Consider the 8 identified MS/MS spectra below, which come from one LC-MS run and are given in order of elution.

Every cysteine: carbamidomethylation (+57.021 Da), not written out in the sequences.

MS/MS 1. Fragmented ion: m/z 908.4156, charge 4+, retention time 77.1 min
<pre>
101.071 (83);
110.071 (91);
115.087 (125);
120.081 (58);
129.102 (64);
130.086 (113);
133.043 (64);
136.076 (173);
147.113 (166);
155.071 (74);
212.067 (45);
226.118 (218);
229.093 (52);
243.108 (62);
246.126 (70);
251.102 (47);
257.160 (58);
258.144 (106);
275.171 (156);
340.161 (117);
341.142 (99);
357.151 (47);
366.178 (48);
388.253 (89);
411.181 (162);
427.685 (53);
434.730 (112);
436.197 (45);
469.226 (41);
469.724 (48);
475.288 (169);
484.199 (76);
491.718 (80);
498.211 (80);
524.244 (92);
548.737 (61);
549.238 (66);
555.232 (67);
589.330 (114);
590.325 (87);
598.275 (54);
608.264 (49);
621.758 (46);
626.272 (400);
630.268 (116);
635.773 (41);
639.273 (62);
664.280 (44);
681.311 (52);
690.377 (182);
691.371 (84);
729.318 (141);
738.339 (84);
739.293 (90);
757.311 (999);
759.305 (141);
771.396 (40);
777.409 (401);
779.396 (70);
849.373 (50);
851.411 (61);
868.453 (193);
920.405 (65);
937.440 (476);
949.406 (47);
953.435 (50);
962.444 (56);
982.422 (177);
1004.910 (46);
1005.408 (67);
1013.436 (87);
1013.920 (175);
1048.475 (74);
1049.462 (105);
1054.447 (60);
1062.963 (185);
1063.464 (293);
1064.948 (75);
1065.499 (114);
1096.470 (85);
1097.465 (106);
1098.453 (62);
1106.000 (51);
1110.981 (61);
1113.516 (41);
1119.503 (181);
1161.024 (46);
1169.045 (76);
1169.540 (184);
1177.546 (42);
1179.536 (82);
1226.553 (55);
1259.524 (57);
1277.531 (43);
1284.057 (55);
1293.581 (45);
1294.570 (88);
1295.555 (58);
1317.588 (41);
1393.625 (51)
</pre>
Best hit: CIHSGAMPQNYQDSLGHEVIVN[+0.9840]NQCSTNSLQK, 0.90
Mods: deamidation on N22
Explained peaks:
147.113  y1 +K
275.171  y2 +Q
388.253  y3 +L
475.288  y4 +S
589.330  y5 +N
690.377  y6 +T
777.409  y7 +S
937.440  y8 +C
469.226  y8²⁺
1065.499  y9 +Q
1179.536  y10 +N
1294.570  y11 +N[+0.9840]
1393.625  y12 +V
411.181  b3 +CIH
498.211  b4 +S
555.232  b5 +G
626.272  b6 +A
757.311  b7 +M
427.685  b8²⁺ +P
982.422  b9 +Q
491.718  b9²⁺
1096.470  b10 +N
548.737  b10²⁺
1259.524  b11 +Y
630.268  b11²⁺
1013.436  b18²⁺
1062.963  b19²⁺ +V
1119.503  b20²⁺ +I
1169.045  b21²⁺ +V
1226.553  b22²⁺ +N[+0.9840]
129.102  y1-H2O
130.086  y1-NH3
257.160  y2-H2O
258.144  y2-NH3
920.405  y8-NH3
1048.475  y9-NH3
524.244  y9-H2O²⁺
1277.531  y11-NH3
639.273  y11-NH3²⁺
1113.516  y20-H2O²⁺
1177.546  y21-H2O²⁺
608.264  b6-H2O
739.293  b7-H2O
621.758  b11-NH3²⁺
1004.910  b18-NH3²⁺
1054.447  b19-NH3²⁺
1110.981  b20-NH3²⁺
133.043  a1
246.126  a2
598.275  a6
729.318  a7
226.118  int(PQ)
243.108  int(QN)
340.161  int(PQN)
366.178  int(HEV)
101.071  imm Q
110.071  imm H
136.076  imm Y
469.724  y8²⁺ M+1
549.238  b10²⁺ M+1
1005.408  b18-NH3²⁺ M+1
1063.464  b19²⁺ M+1
1097.465  b10 M+1
1169.540  b21²⁺ M+1

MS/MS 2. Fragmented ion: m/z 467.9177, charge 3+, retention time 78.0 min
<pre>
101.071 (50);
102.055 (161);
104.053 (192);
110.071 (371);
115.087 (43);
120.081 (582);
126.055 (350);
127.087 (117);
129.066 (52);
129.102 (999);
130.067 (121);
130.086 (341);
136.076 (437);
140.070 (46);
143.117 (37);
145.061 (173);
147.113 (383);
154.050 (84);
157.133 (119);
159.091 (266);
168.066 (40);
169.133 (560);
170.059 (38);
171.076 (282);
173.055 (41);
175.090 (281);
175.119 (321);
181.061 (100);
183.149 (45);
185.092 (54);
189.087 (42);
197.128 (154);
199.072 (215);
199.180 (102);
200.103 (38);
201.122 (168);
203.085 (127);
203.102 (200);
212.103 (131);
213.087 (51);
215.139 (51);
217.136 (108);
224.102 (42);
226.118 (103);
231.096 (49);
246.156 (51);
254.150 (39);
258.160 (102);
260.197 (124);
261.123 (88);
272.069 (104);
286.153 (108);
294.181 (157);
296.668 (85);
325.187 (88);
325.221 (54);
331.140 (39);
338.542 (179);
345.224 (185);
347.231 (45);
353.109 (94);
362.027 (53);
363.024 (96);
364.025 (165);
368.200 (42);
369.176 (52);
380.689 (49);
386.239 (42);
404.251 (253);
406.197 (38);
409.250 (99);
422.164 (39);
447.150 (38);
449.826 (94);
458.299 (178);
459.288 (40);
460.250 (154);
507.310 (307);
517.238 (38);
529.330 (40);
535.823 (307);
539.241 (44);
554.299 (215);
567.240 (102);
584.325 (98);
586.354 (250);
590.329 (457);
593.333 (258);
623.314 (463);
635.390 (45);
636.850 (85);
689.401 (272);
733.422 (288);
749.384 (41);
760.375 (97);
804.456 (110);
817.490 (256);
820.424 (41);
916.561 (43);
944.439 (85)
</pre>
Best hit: ESN[+0.9840]GPVKVWGSIK, 0.99
Mods: deamidation on N3
Explained peaks:
147.113  y1 +K
260.197  y2 +I
347.231  y3 +S
404.251  y4 +G
590.329  y5 +W
689.401  y6 +V
817.490  y7 +K
409.250  y7²⁺
916.561  y8 +V
507.310  y9²⁺ +P
535.823  y10²⁺ +G
593.333  y11²⁺ +N[+0.9840]
636.850  y12²⁺ +S
129.102  y1-H2O
130.086  y1-NH3
386.239  y4-H2O
584.325  y11-H2O²⁺
199.072  b2-H2O
567.240  b6-H2O
102.055  a1
189.087  a2
254.150  int(GPV)
325.221  int(PVK)
331.140  int(WGS)
369.176  int(N[+0.9840]GPV)
159.091  imm W

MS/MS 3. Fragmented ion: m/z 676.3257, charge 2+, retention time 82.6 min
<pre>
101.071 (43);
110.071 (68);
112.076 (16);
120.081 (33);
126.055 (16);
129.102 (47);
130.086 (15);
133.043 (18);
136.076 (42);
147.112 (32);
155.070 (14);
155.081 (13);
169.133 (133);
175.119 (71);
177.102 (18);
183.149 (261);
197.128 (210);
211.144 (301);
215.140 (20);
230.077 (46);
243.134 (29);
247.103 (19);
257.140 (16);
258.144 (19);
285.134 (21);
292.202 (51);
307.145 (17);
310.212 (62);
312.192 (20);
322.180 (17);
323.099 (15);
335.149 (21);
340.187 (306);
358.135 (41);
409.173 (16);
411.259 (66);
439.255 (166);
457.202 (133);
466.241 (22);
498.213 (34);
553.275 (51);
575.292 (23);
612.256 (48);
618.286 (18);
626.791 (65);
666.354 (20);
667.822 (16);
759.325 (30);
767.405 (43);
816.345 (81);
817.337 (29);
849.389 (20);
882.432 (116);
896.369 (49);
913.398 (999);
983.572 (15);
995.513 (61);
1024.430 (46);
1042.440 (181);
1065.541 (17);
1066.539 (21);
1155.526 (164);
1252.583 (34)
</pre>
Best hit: VPLEPGFNYCR, 0.99
Mods: only the fixed ones
Explained peaks:
175.119  y1 +R
335.149  y2 +C
498.213  y3 +Y
612.256  y4 +N
759.325  y5 +F
816.345  y6 +G
913.398  y7 +P
457.202  y7²⁺
1042.440  y8 +E
1155.526  y9 +L
1252.583  y10 +P
626.791  y10²⁺
197.128  b2 +VP
310.212  b3 +L
439.255  b4 +E
896.369  y7-NH3
1024.430  y8-H2O
292.202  b3-H2O
169.133  a2
411.259  a4
155.081  int(PG)
183.149  int(PL-CO)
211.144  int(PL)
215.140  int(LE-CO)
243.134  int(LE)
340.187  int(PLE)
120.081  imm F
133.043  imm C(cam)
136.076  imm Y

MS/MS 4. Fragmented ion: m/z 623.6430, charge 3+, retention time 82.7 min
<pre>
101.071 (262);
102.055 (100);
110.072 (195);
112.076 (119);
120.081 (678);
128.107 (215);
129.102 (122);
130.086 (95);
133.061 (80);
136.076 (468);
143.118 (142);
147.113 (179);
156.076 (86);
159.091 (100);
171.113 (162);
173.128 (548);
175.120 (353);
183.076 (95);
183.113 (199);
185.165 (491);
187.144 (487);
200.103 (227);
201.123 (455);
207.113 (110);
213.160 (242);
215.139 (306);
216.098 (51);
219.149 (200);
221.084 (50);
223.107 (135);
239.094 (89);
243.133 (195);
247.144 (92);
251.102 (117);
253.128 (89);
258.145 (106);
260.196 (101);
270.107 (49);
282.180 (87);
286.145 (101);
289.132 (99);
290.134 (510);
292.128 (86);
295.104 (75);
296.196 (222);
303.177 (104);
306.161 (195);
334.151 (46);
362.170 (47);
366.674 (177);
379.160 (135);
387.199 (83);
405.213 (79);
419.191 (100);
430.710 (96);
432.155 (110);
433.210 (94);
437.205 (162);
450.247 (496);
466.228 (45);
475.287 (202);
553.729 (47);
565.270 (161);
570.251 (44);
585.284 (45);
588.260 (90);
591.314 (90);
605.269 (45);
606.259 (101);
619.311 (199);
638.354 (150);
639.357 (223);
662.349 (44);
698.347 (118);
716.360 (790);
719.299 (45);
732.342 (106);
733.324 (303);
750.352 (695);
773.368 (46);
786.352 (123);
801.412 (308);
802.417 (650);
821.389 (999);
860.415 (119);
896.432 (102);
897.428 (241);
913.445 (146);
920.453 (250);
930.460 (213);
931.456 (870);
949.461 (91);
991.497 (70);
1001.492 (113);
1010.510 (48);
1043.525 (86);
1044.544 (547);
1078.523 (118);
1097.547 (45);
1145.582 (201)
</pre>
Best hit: VLSYQAESAVAQGDFQR, 0.99
Mods: none
Explained peaks:
175.120  y1 +R
303.177  y2 +Q
450.247  y3 +F
565.270  y4 +D
750.352  y6 +QG
821.389  y7 +A
920.453  y8 +V
991.497  y9 +A
1078.523  y10 +S
213.160  b2 +VL
591.314  b5 +SYQ
662.349  b6 +A
949.461  b9 +ESA
605.269  y5-NH3
732.342  y6-H2O
733.324  y6-NH3
366.674  y6-H2O²⁺
282.180  b3-H2O
860.415  b8-H2O
931.456  b9-H2O
185.165  a2
258.145  int(SAV)
379.160  int(SYQ)
101.071  imm Q
102.055  imm E
120.081  imm F
136.076  imm Y

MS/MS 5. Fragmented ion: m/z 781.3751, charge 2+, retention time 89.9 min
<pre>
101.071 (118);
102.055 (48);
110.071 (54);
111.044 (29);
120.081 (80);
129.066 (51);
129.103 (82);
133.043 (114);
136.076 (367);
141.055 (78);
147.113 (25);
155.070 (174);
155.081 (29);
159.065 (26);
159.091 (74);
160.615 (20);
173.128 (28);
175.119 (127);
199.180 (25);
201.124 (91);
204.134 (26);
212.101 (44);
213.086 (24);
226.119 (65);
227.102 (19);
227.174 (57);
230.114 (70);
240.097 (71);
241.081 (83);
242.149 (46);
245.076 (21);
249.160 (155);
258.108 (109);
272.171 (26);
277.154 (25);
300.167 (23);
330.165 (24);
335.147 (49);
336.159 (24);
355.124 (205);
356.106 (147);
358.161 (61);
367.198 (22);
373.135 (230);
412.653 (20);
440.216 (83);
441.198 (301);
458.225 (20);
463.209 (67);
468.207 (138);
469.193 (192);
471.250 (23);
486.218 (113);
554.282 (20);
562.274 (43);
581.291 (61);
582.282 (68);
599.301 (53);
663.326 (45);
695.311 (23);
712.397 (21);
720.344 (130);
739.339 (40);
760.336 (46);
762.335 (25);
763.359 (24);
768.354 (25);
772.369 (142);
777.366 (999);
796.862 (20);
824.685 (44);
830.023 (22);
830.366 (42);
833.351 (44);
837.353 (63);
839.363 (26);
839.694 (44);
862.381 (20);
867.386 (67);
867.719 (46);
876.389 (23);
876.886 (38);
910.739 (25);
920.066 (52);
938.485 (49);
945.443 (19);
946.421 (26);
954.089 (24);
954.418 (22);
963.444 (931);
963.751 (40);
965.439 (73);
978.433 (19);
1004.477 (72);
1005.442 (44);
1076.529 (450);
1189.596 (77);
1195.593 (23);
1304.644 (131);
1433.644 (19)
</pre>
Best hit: QEDILWGGTVQCR, 0.99
Mods: only the fixed ones
Explained peaks:
175.119  y1 +R
335.147  y2 +C
463.209  y3 +Q
562.274  y4 +V
663.326  y5 +T
720.344  y6 +G
777.366  y7 +G
963.444  y8 +W
1076.529  y9 +L
1189.596  y10 +I
1304.644  y11 +D
258.108  b2 +QE
373.135  b3 +D
486.218  b4 +I
599.301  b5 +L
760.336  y7-NH3
945.443  y8-H2O
946.421  y8-NH3
240.097  b2-H2O
241.081  b2-NH3
355.124  b3-H2O
356.106  b3-NH3
468.207  b4-H2O
469.193  b4-NH3
581.291  b5-H2O
582.282  b5-NH3
768.354  b6-NH3
101.071  a1
230.114  a2
458.225  a4
772.369  prec-H2O²⁺
173.128  int(TV-CO)
199.180  int(IL-CO)
201.124  int(TV)
227.174  int(IL)
245.076  int(ED)
358.161  int(EDI)
102.055  imm E
133.043  imm C(cam)
159.091  imm W

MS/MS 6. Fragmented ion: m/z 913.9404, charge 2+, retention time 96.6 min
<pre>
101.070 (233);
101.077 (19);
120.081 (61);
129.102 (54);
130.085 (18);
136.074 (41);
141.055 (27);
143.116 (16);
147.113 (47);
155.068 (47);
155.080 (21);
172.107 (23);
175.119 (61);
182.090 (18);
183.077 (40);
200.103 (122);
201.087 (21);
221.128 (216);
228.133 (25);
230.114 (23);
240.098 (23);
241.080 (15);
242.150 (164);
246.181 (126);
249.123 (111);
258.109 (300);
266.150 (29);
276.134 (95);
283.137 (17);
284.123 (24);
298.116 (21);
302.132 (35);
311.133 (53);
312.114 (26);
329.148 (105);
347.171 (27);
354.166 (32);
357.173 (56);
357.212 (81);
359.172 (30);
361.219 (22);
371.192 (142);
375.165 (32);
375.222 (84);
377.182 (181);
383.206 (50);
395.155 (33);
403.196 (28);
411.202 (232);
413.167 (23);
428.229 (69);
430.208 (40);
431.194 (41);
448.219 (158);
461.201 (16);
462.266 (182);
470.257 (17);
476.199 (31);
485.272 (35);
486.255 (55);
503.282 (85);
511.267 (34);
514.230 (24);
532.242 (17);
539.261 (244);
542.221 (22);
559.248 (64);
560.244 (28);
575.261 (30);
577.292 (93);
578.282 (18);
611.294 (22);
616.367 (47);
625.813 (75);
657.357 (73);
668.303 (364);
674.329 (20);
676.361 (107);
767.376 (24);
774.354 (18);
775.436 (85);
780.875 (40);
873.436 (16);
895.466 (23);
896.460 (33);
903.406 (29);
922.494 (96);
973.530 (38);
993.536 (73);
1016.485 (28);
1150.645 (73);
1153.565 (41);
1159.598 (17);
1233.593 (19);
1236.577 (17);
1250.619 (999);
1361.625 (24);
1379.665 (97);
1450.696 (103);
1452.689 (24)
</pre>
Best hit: TFQAEPCAFVVDTSVR, 0.99
Mods: only the fixed ones
Explained peaks:
175.119  y1 +R
361.219  y3 +SV
462.266  y4 +T
577.292  y5 +D
676.361  y6 +V
775.436  y7 +V
922.494  y8 +F
993.536  y9 +A
1153.565  y10 +C
1250.619  y11 +P
625.813  y11²⁺
1379.665  y12 +E
1450.696  y13 +A
249.123  b2 +TF
377.182  b3 +Q
448.219  b4 +A
1233.593  y11-NH3
780.875  y14-H2O²⁺
359.172  b3-H2O
430.208  b4-H2O
431.194  b4-NH3
559.248  b5-H2O
221.128  a2
172.107  int(QA-CO)
183.077  int(AE-H2O)
200.103  int(QA)
201.087  int(AE)
276.134  int(FQ)
311.133  int(QAE-H2O)
329.148  int(QAE)
347.171  int(FQA)
476.199  int(PCAF)
575.261  int(PCAFV)
674.329  int(PCAFVV)
101.070  imm Q
120.081  imm F

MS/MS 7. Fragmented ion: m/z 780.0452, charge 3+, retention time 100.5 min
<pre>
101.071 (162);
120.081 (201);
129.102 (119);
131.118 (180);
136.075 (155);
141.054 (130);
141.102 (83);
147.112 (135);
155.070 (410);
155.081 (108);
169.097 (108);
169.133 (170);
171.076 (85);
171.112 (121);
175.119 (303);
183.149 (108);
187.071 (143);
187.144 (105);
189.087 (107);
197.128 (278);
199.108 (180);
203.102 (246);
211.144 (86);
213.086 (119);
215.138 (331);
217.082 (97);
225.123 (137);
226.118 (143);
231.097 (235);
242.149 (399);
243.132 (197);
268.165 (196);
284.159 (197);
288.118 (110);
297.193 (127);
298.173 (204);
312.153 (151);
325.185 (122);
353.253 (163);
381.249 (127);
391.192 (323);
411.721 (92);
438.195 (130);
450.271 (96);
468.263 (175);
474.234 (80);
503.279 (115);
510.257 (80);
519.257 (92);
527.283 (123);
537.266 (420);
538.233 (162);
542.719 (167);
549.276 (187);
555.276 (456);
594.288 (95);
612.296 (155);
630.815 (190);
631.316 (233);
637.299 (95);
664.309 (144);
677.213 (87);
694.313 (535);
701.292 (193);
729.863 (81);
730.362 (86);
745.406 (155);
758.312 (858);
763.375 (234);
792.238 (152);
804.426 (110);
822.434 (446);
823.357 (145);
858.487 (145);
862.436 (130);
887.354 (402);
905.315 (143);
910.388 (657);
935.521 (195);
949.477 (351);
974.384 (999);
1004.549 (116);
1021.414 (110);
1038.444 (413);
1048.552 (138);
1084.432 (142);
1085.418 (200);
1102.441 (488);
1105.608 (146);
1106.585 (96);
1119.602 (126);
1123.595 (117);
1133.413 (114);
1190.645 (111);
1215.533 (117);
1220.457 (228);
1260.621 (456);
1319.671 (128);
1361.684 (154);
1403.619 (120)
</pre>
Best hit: TEGPAVGPLISTLQSEGYM[+15.9949]SER, 0.99
Mods: oxidation on M19
Explained peaks:
175.119  y1 +R
391.192  y3 +SE
538.233  y4 +M[+15.9949]
701.292  y5 +Y
758.312  y6 +G
887.354  y7 +E
974.384  y8 +S
1102.441  y9 +Q
1215.533  y10 +L
1403.619  y12 +ST
231.097  b2 +TE
288.118  b3 +G
555.276  b6 +PAV
612.296  b7 +G
822.434  b9 +PL
935.521  b10 +I
1123.595  b12 +ST
694.313  y6-CH4SO
823.357  y7-CH4SO
910.388  y8-CH4SO
1038.444  y9-CH4SO
1084.432  y9-H2O
1085.418  y9-NH3
542.719  y9-H2O²⁺
213.086  b2-H2O
438.195  b5-H2O
537.266  b6-H2O
594.288  b7-H2O
804.426  b9-H2O
1004.549  b11-H2O
203.102  a2
527.283  a6
226.118  int(GPA)
268.165  int(PAV)
325.185  int(GPAV)
381.249  int(GPLI)
101.071  imm Q
136.075  imm Y

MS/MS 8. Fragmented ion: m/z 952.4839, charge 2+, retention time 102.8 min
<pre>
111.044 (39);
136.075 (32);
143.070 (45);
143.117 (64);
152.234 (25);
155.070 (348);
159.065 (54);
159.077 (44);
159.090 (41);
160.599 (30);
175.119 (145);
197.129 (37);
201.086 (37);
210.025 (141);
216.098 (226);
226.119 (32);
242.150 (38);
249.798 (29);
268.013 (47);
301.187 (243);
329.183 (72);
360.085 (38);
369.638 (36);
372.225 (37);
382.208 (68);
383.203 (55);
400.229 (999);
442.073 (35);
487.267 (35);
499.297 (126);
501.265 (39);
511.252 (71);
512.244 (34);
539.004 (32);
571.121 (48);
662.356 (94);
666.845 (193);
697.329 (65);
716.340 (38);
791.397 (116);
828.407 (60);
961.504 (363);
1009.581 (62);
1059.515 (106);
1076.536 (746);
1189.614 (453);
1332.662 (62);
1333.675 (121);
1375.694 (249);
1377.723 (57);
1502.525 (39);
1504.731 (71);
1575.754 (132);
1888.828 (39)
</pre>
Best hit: TGGIAEWLN[+0.9840]GLEYVPQR, 0.99
Mods: deamidation on N9
Explained peaks:
175.119  y1 +R
400.229  y3 +PQ
499.297  y4 +V
662.356  y5 +Y
791.397  y6 +E
961.504  y8 +GL
1076.536  y9 +N[+0.9840]
1189.614  y10 +L
1375.694  y11 +W
1575.754  y13 +AE
159.077  b2 +TG
216.098  b3 +G
329.183  b4 +I
1504.731  b14
383.203  y3-NH3
1059.515  y9-NH3
382.208  b5-H2O
511.252  b6-H2O
697.329  b7-H2O
301.187  a4
197.129  int(VP)
201.086  int(AE)
226.119  int(PQ)
242.150  int(GIA)
136.075  imm Y
159.090  imm W

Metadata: Organism(s): Homo sapiens. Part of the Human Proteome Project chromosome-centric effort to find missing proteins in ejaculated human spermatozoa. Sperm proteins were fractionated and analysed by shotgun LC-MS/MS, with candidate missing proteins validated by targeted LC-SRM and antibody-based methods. Conditions of this sample: material: ejaculated spermatozoa. For digestion, trypsin was used. Fragmented by HCD.